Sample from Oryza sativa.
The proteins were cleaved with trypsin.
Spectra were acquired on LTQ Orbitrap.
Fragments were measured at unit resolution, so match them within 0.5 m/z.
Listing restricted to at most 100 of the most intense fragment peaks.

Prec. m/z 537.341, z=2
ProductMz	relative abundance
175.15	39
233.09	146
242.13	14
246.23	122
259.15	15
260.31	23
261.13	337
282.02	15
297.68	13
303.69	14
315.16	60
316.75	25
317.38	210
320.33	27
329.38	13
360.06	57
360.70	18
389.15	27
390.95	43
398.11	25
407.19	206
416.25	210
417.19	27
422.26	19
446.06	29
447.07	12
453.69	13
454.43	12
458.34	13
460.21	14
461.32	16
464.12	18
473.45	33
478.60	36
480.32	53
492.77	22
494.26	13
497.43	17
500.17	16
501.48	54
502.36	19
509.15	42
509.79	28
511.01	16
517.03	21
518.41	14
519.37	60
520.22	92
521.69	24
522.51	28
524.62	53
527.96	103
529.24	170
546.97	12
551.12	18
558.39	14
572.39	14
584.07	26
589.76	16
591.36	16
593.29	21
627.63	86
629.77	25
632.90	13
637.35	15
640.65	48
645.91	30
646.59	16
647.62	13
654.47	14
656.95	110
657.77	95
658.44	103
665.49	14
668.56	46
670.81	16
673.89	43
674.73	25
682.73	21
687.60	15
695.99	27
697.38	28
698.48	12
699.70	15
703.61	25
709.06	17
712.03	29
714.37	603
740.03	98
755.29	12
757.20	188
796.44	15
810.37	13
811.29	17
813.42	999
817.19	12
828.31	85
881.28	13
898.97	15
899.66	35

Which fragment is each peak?
- y1, 175.15
- a2, 233.09
- y2, 246.23
- b2, 261.13
- y3, 317.38
- b3, 360.06
- a4, 389.15
- y8 2+, 407.19
- y4, 416.25
- y5, 529.24
- b6, 658.44
- y7-NH3, 697.38
- y7-NH3 iso1, 698.48
- y7, 714.37
- b7, 757.20
- y8, 813.42
- b8, 828.31
- b9, 899.66

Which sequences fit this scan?
FLVGQLVAAR (high, 99%)

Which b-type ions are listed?
b2, b3, b6, b7, b8 and b9.

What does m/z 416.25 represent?
Ion: y4. m/z: 416.25. Corresponds to the last 4 residues (VAAR), charge 1+.

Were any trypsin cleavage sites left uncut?
No missed sites.

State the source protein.
Os07g0204500 protein (Os07g0204500, Q0D7W5), residues 32 to 41; number of other genes with the same peptide: 2.